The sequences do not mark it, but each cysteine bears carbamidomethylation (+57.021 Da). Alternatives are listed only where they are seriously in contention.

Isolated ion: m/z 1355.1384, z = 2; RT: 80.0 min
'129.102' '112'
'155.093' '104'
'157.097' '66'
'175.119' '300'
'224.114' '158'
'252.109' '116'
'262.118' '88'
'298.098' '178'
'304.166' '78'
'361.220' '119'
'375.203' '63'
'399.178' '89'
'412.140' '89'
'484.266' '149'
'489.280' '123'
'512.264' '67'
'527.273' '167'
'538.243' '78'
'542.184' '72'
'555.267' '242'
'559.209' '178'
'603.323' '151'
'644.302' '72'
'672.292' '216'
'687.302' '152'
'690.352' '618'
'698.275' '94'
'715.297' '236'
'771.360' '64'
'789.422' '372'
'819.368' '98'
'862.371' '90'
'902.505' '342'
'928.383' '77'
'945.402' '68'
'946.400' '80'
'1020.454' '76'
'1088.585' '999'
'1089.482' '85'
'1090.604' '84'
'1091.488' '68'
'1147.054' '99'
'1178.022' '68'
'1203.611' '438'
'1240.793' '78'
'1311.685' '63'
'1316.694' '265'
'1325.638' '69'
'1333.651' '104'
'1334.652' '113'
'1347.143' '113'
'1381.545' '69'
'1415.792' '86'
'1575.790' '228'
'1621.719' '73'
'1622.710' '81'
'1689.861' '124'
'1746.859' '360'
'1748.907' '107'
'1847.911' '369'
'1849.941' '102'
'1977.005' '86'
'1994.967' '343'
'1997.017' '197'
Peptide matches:
- (+43.01)-IFNHCFTGNCVIDWLVSNQSVR - 0.99
PTMs: carbamylation on the N-terminus
Formula: C118H177N35O35S2
Precursor mass error: +1.3 ppm
Explained intensity: 72%
Neutral mass: 2708.262 Da
Stretches of unproven order: N3-H4, G8-N9, C10-V11, S20-V21
Fragment ions:
129.10 → a1
157.10 → b1
175.12 → y1
224.11 → NH-CO internal
252.11 → NH internal
262.12 → FN internal
298.10 → HC internal
304.17 → b2
361.22 → y3
399.18 → FNH internal
412.14 → NHC internal
489.28 → y4
527.27 → a4
538.24 → b4-NH3
555.27 → b4
559.21 → FNHC internal
603.32 → y5
687.30 → a5
690.35 → y6
698.28 → b5-NH3
715.30 → b5
789.42 → y7
862.37 → b6
902.51 → y8
945.40 → b7-H2O
946.40 → b7-H2O iso1
1088.59 → y9
1203.61 → y10
1316.69 → y11
1575.79 → y13
1746.86 → y15
1847.91 → y16
1994.97 → y17

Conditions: In terms of species, the sample is from Homo sapiens. Enzyme: trypsin. Frag. method: HCD.